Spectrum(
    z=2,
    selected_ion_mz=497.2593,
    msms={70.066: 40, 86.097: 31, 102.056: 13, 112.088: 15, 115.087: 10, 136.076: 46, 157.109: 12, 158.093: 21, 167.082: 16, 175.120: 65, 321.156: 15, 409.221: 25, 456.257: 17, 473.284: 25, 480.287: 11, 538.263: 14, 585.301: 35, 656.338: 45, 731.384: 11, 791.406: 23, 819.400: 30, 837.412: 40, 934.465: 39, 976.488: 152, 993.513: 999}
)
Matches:
- RGIEEAYR - 99%
Modified residues: none; Formula: C42H68N14O14; Monoisotopic mass: 992.5039 Da; Precursor mass error: +0.1 ppm; Matched intensity: 83%; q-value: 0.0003; Residues the ladder does not order: G2-E4
Identified fragments: {"y1+ +R": 175.120, "y3+ +AY": 409.221, "y4+ +E": 538.263, "y7+ +GIE": 837.412, "b4+": 456.257, "b5+ +E": 585.301, "b6+ +A": 656.338, "b7+ +Y": 819.400, "y1-H2O+": 157.109, "y1-NH3+": 158.093, "y2-NH3+": 321.156, "a7+": 791.406, "precursor+": 993.513, "imm(L/I)": 86.097, "imm(E)": 102.056, "imm(R-NH3)": 112.088, "imm(Y)": 136.076}

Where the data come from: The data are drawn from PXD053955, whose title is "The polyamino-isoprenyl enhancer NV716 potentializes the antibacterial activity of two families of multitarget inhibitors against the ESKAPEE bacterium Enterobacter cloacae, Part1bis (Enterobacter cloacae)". The sample was sourced from Enterobacter cloacae. Sample conditions: strain: ATCC 23355; material: cell lysate; extract: streptavidin enrichment of click-labelled proteins. Proteolytic enzyme: trypsin. MS instrument: Q Exactive Plus. Fragment m/z values are singly charged equivalents where a charge could be assigned, and as recorded otherwise.